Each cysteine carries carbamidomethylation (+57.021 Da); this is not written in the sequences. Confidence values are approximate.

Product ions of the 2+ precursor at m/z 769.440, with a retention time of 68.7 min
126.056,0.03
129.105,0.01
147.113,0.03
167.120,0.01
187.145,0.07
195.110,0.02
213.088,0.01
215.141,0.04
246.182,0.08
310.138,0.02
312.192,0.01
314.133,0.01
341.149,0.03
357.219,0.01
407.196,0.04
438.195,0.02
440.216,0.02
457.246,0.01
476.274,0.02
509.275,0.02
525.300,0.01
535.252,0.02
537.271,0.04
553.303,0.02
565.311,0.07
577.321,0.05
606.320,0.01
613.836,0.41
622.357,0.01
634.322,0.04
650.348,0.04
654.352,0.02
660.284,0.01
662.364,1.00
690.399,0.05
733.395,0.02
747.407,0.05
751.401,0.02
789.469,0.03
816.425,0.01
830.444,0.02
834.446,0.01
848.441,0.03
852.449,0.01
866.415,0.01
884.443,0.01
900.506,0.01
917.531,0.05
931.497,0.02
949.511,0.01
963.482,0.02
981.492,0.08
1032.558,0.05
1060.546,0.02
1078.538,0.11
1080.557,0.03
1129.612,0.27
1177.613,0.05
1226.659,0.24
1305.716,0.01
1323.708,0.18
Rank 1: TLPPPDQVITTEVK
Est. probability: 0.99
Also possible: none in contention
Monoisotopic mass: 1536.8399 Da
Bond coverage: 11 of 13
Precursor neutral mass: 1536.865 Da
Residues the ladder does not order: T1-L2, T11-E12
Labelled peaks: y1 (147.113); y2 (246.182); y4 (476.274); y5 (577.321); y6 (690.399); y7 (789.469); y8 (917.531); y9 (1032.558); y10 (1129.612); y10^2+ (565.311); y11 (1226.659); y11^2+ (613.836); y12 (1323.708); y12^2+ (662.364); b2 (215.141); b3 (312.192); b8 (848.441); y3-18 (357.219); y8-17 (900.506); y12-18 (1305.716); b8-18 (830.444); a2 (187.145); int PD (213.088); int PPD (310.138); int PPPD (407.196); int PDQV (440.216); int PPPDQ (535.252); int PPDQV (537.271); int PDQVI (553.303); int PPPDQV (634.322); int PPDQVI (650.348); int PDQVIT (654.352)

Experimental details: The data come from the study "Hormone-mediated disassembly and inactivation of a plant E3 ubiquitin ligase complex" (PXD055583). Sample organism: Arabidopsis thaliana. Samples loaded on concentrator gel, in-gel trypsin digestion (Bruker Proteineer); nanoLC on BEH C18 column, 150 min gradient; TripleTOF 5600, positive ESI, information-dependent acquisition. The digesting enzyme was trypsin. Mass spectrometer used: TripleTOF 5600.